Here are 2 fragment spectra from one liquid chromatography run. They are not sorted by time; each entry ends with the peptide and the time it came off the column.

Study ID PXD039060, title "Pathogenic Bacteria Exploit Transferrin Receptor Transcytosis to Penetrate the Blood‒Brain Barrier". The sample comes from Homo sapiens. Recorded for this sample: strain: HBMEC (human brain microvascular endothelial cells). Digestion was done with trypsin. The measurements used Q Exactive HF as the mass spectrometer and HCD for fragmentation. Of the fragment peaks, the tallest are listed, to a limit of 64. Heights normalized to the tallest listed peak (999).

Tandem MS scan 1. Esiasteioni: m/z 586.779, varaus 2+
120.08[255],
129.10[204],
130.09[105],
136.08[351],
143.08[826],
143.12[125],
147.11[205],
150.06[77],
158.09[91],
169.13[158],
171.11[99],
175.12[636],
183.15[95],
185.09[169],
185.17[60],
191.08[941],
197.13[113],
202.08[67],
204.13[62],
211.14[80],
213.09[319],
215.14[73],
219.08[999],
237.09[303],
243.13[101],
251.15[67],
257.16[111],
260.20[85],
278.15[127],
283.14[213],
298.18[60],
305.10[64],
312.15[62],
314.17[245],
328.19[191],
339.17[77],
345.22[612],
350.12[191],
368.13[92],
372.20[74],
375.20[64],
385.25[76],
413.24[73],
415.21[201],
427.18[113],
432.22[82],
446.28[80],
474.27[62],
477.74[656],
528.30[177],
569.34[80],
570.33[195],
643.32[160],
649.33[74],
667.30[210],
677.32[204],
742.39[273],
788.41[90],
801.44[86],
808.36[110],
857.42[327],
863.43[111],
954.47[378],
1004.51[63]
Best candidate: SMPDVDLHMK
P(correct): 0.99
Explained peaks:
120.08[255] = none,
129.10[204] = y1-H2O,
130.09[105] = y1-NH3,
136.08[351] = none,
143.08[826] = none,
143.12[125] = none,
147.11[205] = y1,
150.06[77] = none,
158.09[91] = none,
169.13[158] = none,
171.11[99] = none,
175.12[636] = none,
183.15[95] = none,
185.09[169] = none,
185.17[60] = none,
191.08[941] = a2,
197.13[113] = none,
202.08[67] = none,
204.13[62] = none,
211.14[80] = none,
213.09[319] = none,
215.14[73] = none,
219.08[999] = b2,
237.09[303] = none,
243.13[101] = none,
251.15[67] = none,
257.16[111] = none,
260.20[85] = none,
278.15[127] = y2,
283.14[213] = none,
298.18[60] = none,
305.10[64] = none,
312.15[62] = internal-PDV,
314.17[245] = none,
328.19[191] = none,
339.17[77] = none,
345.22[612] = none,
350.12[191] = none,
368.13[92] = none,
372.20[74] = none,
375.20[64] = none,
385.25[76] = none,
413.24[73] = none,
415.21[201] = y3,
427.18[113] = internal-PDVD,
432.22[82] = none,
446.28[80] = none,
474.27[62] = none,
477.74[656] = y8^2,
528.30[177] = y4,
569.34[80] = none,
570.33[195] = none,
643.32[160] = y5,
649.33[74] = none,
667.30[210] = none,
677.32[204] = internal-PDVDLH,
742.39[273] = y6,
788.41[90] = none,
801.44[86] = none,
808.36[110] = none,
857.42[327] = y7,
863.43[111] = none,
954.47[378] = y8,
1004.51[63] = none
Retention time: 31.0 min

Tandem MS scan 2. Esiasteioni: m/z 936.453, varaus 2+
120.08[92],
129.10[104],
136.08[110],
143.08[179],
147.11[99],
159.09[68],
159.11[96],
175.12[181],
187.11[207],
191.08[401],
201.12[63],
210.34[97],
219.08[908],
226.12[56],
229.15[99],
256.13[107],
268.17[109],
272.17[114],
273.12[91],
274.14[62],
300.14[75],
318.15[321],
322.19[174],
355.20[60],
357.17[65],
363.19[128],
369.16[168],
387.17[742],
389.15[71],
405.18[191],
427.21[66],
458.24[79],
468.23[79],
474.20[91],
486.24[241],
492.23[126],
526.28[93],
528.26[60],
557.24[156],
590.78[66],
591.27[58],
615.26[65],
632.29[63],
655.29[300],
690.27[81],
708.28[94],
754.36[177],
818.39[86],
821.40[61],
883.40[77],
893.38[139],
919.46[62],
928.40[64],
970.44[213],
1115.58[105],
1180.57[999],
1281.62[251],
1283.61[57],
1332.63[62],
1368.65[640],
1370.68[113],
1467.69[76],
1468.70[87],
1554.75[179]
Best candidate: SMVSVSTPISEVYESEK
P(correct): 0.99
Explained peaks:
120.08[92] = none,
129.10[104] = y1-H2O,
136.08[110] = Y immonium,
143.08[179] = none,
147.11[99] = y1,
159.09[68] = none,
159.11[96] = internal-VS-CO,
175.12[181] = none,
187.11[207] = internal-VS,
191.08[401] = a2,
201.12[63] = internal-IS,
210.34[97] = none,
219.08[908] = b2,
226.12[56] = none,
229.15[99] = none,
256.13[107] = none,
268.17[109] = none,
272.17[114] = none,
273.12[91] = none,
274.14[62] = none,
300.14[75] = b3-H2O,
318.15[321] = b3,
322.19[174] = none,
355.20[60] = none,
357.17[65] = none,
363.19[128] = y3,
369.16[168] = none,
387.17[742] = b4-H2O,
389.15[71] = none,
405.18[191] = b4,
427.21[66] = none,
458.24[79] = none,
468.23[79] = none,
474.20[91] = none,
486.24[241] = b5-H2O,
492.23[126] = y4,
526.28[93] = internal-PISEV,
528.26[60] = none,
557.24[156] = none,
590.78[66] = none,
591.27[58] = none,
615.26[65] = none,
632.29[63] = none,
655.29[300] = y5,
690.27[81] = none,
708.28[94] = none,
754.36[177] = y6,
818.39[86] = none,
821.40[61] = none,
883.40[77] = y7,
893.38[139] = none,
919.46[62] = none,
928.40[64] = none,
970.44[213] = y8,
1115.58[105] = none,
1180.57[999] = y10,
1281.62[251] = y11,
1283.61[57] = none,
1332.63[62] = none,
1368.65[640] = y12,
1370.68[113] = none,
1467.69[76] = none,
1468.70[87] = none,
1554.75[179] = y14
Retention time: 45.8 min